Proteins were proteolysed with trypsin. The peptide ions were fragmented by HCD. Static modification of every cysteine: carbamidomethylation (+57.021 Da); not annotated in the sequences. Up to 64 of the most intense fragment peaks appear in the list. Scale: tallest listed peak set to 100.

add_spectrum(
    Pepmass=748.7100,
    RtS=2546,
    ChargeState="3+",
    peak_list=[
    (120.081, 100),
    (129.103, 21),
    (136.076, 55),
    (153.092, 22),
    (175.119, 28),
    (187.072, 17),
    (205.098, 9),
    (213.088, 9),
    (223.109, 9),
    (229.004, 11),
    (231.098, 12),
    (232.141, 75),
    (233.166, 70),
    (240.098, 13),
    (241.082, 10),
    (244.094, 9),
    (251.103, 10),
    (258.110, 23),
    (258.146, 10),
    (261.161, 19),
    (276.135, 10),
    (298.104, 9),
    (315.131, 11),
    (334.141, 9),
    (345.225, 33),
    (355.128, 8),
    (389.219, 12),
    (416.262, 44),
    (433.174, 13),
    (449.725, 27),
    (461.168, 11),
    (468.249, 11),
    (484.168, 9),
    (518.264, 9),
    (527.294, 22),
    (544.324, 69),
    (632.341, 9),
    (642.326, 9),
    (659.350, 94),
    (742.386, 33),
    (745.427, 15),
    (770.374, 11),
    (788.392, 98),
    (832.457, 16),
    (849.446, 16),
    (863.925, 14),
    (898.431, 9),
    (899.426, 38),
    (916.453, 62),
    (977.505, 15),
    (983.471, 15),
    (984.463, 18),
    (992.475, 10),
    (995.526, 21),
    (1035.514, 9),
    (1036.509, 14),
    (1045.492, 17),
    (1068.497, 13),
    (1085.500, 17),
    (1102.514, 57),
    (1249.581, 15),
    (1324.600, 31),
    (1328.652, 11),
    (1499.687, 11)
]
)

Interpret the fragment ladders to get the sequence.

The neutral mass of the precursor (m/z 748.7100, 3+) is 2243.108 Da.

y series, reading in from the C-terminus, initial value water plus a proton (19.018):
y1 175.119: +156.101 = R
y2 232.141: +57.022 = G
y3 345.225: +113.084 = L/I
y4 416.262: +71.037 = A
y5 544.324: +128.062 = Q
y6 659.350: +115.026 = D
y7 788.392: +129.042 = E
y8 916.453: +128.061 = Q
y9 1045.492: +129.039 = E
y10 1102.514: +57.022 = G
y11 1249.581: +147.067 = F
y13 1499.687: +250.106 = a gap, perhaps S + Y
Gap from the last y ion to MH+: 744.43 = a stretch that the mass alone does not identify

Here is the b series, read from the N-terminus and starting from a proton (1.007):
b(n) 745.427: +744.420 = a stretch that the mass alone does not identify
b(n) 832.457: +87.030 = S
b(n) 995.526: +163.069 = Y
b(n) 1328.652: +333.126 = a gap, perhaps M(+15.99) + W

What the steps support is <gap 744.420>SYFGEQEDQALGR; they leave the rest open. Mass does not tell L from I, so L stands for either.

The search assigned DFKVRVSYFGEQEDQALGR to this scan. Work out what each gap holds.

744.420 Da is DFKVRV, whose residues add up to 744.428.
The peptide's calculated mass is 2243.097 Da.

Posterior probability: 0.99
Fragment matches: immonium F at 120.081, y7 at 788.392, y6 at 659.350, y2 at 232.141, y5 at 544.324, y8 at 916.453, y10 at 1102.514, immonium Y at 136.076, y4 at 416.262, y8-NH3 at 899.426, y3 at 345.225, y1 at 175.119, y8-H2O++ at 449.725, int(EQ) at 258.110, y5-NH3 at 527.294, b8 at 995.526, y9 at 1045.492, int(GE) at 187.072, y10-NH3 at 1085.500, b7 at 832.457, y11 at 1249.581, b6 at 745.427, int(EQ-H2O) at 240.098, int(GEQ) at 315.131, b11 at 1328.652, y7-H2O at 770.374, y13 at 1499.687, int(SY) at 251.103, b18++ at 1035.514, int(DQ) at 244.094, int(FGE) at 334.141, int(SY-CO) at 223.109, y6-NH3 at 642.326, y8-H2O at 898.431, int(FG) at 205.098